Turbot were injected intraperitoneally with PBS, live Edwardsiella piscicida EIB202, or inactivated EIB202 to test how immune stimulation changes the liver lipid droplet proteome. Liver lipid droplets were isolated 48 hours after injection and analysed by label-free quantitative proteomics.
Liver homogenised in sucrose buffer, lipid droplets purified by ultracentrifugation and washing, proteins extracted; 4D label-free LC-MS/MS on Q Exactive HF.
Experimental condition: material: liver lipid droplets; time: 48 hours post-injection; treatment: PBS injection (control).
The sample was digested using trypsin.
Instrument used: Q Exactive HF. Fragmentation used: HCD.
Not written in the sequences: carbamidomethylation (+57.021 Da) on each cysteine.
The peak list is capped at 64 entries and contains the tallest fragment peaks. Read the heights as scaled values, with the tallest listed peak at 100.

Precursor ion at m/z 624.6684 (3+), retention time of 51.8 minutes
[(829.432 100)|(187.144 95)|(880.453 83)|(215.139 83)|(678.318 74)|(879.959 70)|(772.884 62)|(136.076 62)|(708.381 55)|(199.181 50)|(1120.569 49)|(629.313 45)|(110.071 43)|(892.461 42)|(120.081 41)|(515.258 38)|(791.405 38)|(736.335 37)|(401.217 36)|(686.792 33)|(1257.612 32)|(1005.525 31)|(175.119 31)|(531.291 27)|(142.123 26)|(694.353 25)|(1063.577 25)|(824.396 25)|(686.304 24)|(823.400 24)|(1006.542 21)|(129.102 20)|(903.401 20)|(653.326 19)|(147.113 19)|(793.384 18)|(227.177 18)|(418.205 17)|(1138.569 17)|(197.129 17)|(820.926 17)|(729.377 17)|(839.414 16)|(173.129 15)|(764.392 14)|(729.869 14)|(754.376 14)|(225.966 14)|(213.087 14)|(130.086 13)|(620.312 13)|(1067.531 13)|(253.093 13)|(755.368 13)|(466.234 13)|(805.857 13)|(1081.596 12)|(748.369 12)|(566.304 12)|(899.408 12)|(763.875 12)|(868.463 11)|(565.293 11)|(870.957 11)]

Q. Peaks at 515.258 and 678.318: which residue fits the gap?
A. The separation is 163.060, consistent with tyrosine (Y) at residue mass 163.063.

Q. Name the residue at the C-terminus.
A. Arginine, R.

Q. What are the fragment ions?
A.
- 175.119: y1 +R
- 401.217: y3 +PE
- 515.258: y4 +N
- 678.318: y5 +Y
- 791.405: y6 +I
- 892.461: y7 +T
- 1005.525: y8 +L
- 1120.569: y9 +D
- 1257.612: y10 +H
- 629.313: y10^2+
- 729.377: y12^2+ +SL
- 772.884: y13^2+ +S
- 829.432: y14^2+ +I
- 879.959: y15^2+ +T
- 215.139: b2 +IT
- 1081.596: b10
- 620.312: y10-18^2+
- 763.875: y13-18^2+
- 820.926: y14-17^2+
- 870.957: y15-18^2+
- 197.129: b2-18
- 1063.577: b10-18
- 187.144: a2
- 253.093: internal HD
- 110.071: H immonium
- 136.076: Y immonium

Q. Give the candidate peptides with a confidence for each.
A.
1. ITISSLHDLTIYNPER - 99%

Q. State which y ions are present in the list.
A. y1, y3, y4, y5, y6, y7, y8, y9, y10, y12, y13, y14 and y15.

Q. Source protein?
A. Metalloendopeptidase (SMAX5B_018681, A0A2U9C9V9), residues 535 to 550; it is shared, with other genes numbering 1.